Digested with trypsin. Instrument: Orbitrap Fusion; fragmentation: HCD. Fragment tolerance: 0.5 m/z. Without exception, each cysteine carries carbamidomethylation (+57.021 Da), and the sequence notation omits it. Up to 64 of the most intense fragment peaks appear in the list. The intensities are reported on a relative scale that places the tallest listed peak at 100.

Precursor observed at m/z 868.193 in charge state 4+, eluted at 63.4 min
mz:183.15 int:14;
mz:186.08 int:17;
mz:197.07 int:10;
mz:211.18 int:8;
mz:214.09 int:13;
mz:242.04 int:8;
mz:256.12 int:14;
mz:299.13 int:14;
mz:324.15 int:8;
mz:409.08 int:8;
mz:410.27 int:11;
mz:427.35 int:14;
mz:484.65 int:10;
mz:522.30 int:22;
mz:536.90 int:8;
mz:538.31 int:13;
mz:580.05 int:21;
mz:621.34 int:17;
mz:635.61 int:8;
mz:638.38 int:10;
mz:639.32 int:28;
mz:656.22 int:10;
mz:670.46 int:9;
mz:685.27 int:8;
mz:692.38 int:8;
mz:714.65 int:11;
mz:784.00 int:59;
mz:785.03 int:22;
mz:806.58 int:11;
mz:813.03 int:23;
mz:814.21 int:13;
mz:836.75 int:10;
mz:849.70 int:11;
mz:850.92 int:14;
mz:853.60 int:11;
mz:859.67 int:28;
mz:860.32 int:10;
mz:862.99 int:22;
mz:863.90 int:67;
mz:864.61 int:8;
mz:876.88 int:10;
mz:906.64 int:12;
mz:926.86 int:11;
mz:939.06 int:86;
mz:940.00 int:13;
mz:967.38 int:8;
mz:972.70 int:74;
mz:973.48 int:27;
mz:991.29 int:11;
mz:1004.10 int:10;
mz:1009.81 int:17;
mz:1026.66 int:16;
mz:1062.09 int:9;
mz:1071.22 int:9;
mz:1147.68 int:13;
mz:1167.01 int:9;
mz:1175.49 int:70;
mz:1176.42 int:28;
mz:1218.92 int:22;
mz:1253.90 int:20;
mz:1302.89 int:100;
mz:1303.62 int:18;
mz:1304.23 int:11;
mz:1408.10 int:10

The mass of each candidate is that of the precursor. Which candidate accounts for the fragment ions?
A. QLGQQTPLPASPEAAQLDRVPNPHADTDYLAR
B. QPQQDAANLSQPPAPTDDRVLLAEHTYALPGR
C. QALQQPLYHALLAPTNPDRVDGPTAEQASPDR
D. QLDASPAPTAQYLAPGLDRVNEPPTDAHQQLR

Option: A; peptide: QLGQQTPLPASPEAAQLDRVPNPHADTDYLAR.

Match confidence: secure
Fragment annotation: 522.30 y4; 853.60 y7; 580.05 y10(2+); 685.27 y12(2+); 991.29 y17(2+); 1026.66 y18(2+); 1062.09 y19(2+); 1175.49 y21(2+); 784.00 y21(3+); 836.75 y23(3+); 1302.89 y24(2+); 939.06 y26(3+); 972.70 y27(3+); 242.04 b2; 299.13 b3; 427.35 b4; 410.27 b4-NH3; 538.31 b5-NH3; 638.38 b6-H2O; 639.32 b6-NH3; 1147.68 b22-H2O(2+); 813.03 y22(3+) or y14(2+); 849.70 b24(3+) or b8-NH3; 906.64 y25(3+) or y8-H2O; 1218.92 y22(2+) or b12; 863.90 precursor-H2O(4+)